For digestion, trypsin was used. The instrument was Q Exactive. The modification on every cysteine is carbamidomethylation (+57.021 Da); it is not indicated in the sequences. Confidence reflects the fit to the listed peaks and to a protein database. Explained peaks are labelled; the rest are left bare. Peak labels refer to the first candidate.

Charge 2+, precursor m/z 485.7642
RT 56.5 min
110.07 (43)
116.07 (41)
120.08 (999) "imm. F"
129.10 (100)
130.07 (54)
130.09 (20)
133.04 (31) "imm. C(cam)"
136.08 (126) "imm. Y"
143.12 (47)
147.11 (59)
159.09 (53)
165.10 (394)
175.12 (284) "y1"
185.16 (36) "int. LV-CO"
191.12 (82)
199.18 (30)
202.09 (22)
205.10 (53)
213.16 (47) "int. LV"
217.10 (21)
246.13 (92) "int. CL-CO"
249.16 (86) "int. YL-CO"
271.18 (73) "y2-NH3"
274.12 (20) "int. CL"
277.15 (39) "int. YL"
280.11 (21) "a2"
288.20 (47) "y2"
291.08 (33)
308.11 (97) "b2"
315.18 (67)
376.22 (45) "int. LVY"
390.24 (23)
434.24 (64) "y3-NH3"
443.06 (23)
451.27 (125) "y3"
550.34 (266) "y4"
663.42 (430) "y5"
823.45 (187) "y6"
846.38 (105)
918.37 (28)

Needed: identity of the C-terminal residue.
It is arginine (R).

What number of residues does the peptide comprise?
A total of 7 residues.

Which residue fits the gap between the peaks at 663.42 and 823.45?
The residue matching the gap of 160.03 is cysteine (C) with carbamidomethylation, residue mass 160.03.

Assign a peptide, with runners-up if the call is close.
{"FCLVYLR": "99%"}

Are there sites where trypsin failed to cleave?
Missed sites: 0.

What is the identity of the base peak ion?
Assignment for m/z 120.08: imm. F, i.e. the immonium ion of phenylalanine.

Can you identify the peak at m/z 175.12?
The peak at m/z 175.12 is the ion y1, which here means the last residue (R), charge 1+.

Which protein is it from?
D-alanyl-D-alanine carboxypeptidase (FUT82_10900, A0A0B7GT13, Treponema phagedenis), residues 240 to 246.